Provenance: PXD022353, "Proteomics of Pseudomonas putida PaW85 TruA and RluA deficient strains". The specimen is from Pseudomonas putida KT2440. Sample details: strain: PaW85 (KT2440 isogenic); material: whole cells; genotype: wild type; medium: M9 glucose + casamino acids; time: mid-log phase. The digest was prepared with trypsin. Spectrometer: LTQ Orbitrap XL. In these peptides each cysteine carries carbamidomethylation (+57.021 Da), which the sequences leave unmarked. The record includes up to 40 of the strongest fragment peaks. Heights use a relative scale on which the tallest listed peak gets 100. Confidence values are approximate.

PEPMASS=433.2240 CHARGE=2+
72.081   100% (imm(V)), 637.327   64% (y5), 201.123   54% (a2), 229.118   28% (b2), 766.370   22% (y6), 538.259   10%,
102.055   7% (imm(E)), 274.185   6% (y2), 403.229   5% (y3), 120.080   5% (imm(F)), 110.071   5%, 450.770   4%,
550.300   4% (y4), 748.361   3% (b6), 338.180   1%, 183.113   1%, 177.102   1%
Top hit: VESFERV - almost certain, 99%
Modifications: none
Elemental formula: C38H60N10O13
Error: -0.8 ppm
Backbone bonds with an ion: 6 of 6
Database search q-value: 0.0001
Precursor neutral mass: 864.433 Da
Stretches of unproven order: none